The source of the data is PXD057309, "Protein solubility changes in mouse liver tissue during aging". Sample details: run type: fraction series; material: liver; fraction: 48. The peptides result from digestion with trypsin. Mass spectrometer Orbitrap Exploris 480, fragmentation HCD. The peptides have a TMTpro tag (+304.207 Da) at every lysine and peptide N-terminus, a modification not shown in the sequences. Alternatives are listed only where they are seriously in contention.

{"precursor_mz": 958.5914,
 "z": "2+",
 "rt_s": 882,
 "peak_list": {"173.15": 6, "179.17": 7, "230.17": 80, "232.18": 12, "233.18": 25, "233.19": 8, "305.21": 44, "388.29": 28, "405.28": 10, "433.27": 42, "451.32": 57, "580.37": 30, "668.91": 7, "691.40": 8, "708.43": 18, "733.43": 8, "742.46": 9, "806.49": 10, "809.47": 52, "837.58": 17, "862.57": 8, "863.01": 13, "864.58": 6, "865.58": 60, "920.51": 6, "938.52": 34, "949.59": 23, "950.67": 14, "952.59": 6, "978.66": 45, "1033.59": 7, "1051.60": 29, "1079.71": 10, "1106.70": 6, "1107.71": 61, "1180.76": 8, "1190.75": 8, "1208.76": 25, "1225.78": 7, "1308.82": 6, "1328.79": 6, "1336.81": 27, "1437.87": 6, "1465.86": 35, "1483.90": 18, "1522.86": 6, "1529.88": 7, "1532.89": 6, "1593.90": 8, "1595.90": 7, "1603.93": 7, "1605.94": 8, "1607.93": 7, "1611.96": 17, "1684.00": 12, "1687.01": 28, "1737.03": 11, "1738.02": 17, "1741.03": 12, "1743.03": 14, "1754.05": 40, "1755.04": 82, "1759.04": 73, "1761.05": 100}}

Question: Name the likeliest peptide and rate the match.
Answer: QKLETQEK
Estimated probability: 0.99

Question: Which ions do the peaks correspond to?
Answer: 451.32 y1, 580.37 y2, 708.43 y3, 809.47 y4, 938.52 y5, 1051.60 y6, 1483.90 y7, 742.46 y7++, 433.27 b1, 865.58 b2, 978.66 b3, 1107.71 b4, 1208.76 b5, 1336.81 b6, 668.91 b6++, 1465.86 b7, 733.43 b7++, 691.40 y3-NH3, 920.51 y5-H2O, 1033.59 y6-H2O, 1190.75 b5-H2O, 405.28 a1, 837.58 a2, 950.67 a3, 1079.71 a4, 1180.76 a5, 1308.82 a6, 1437.87 a7, 949.59 p-H2O++, 305.21 tag ion

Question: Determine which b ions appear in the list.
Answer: b1, b2, b3, b4, b5, b6 and b7.

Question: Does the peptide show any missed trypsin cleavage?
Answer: 1 altogether: after K2.

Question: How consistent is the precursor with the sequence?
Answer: The theoretical m/z is 958.5853, which gives an error of +6.4 ppm.